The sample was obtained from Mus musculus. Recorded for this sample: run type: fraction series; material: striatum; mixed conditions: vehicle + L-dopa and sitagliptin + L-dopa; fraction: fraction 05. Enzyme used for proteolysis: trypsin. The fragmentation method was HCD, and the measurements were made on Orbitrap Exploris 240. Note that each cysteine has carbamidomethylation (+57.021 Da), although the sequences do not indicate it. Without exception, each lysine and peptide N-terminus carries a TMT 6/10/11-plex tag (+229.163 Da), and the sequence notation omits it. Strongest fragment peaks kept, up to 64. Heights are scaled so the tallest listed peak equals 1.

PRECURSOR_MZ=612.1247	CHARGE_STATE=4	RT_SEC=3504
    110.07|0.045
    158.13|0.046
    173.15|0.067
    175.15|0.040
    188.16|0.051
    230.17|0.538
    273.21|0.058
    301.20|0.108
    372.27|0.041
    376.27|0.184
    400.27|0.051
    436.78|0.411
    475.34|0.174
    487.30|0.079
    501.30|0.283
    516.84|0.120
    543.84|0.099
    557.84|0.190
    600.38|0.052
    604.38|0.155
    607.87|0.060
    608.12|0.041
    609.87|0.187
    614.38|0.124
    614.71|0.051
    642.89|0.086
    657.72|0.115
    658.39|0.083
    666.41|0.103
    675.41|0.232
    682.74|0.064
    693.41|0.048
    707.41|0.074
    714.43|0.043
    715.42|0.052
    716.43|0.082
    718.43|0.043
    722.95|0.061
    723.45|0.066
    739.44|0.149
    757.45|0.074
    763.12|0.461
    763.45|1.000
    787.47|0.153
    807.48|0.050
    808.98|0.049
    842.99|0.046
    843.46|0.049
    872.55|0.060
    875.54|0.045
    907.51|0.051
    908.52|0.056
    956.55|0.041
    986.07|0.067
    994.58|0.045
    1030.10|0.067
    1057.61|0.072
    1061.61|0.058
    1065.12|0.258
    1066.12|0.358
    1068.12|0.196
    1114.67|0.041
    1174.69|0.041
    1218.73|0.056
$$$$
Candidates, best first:
#1 AVKDELLGEKAEVK [high]
Elemental formula: C99[13C]16H197N21[15N]4O31
Monoisotopic mass: 2444.5026 Da
Precursor mass error: -13.4 ppm
Backbone bonds with an ion: 12 of 13
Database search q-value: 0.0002
Protein: Nuclear factor 1 C-type (Nfic, P70255)
Protein's organism: Mus musculus
Observed mass: 2444.470 Da
Residues the ladder does not order: K3-D4
Labelled peaks:
m/z 230.17: tag ion
m/z 273.21: a1
m/z 301.20: b1
m/z 372.27: a2
m/z 376.27: y1
m/z 400.27: b2
m/z 436.78: b4++
m/z 475.34: y2
m/z 487.30: EK internal
m/z 501.30: b5++
m/z 516.84: y5++
m/z 557.84: b6++
m/z 604.38: y3
m/z 607.87: prec-NH3++++
m/z 608.12: prec-NH3++++ 13C
m/z 609.87: y7++
m/z 614.38: b7++
m/z 614.71: b11+++
m/z 642.89: b8++
m/z 657.72: b12+++
m/z 658.39: y4-NH3
m/z 666.41: y8++
m/z 675.41: y4
m/z 682.74: y12+++
m/z 707.41: b9++
m/z 722.95: y9++
m/z 723.45: y9++ 13C
m/z 787.47: y10++
m/z 872.55: b4
m/z 986.07: b12++
m/z 1114.67: b6
m/z 1218.73: y7